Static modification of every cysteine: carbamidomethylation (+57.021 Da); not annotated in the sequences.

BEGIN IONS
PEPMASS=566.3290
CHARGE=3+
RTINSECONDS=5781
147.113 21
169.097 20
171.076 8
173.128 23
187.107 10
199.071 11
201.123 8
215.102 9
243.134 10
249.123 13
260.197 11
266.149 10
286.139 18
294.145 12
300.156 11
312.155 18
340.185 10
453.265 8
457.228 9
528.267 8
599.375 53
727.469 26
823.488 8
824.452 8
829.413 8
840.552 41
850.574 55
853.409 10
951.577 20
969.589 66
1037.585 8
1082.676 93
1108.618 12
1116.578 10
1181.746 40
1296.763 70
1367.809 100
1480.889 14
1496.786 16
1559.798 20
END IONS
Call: ESLADVLELKPEIIK
Certainty: 0.99
Chemical formula: C77H133N17O25
Theoretical neutral mass: 1695.9659 Da
Precursor error: -0.4 ppm
From protein: IQ motif and ubiquitin-like domain-containing protein (g.25500, A0A1B6H340)
Order taken from the database: E1-S2, P11-I13
Fragment ions:
147.113: y1
173.128: int SL-CO
187.107: int DV-CO
199.071: b2-H2O
201.123: int SL
215.102: int DV
243.134: int LE
260.197: y2
286.139: int ADV
300.156: int LAD
312.155: b3-H2O
340.185: int PEI
453.265: int PEII
457.228: int DVLE
599.375: y5
727.469: y6
840.552: y7
951.577: y8-H2O
969.589: y8
1082.676: y9
1181.746: y10
1296.763: y11
1367.809: y12
1480.889: y13

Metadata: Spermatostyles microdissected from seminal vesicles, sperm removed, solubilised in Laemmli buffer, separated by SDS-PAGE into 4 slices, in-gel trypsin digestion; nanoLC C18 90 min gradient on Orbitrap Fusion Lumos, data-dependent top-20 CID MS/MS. The sample: organism: Cuerna striata; material: spermatostyles (pooled from several males); extract: SDS-PAGE gel slice, in-gel tryptic digest; fraction: gel slice 3. Proteolysis was carried out with trypsin. Instrument used: Orbitrap Fusion Lumos.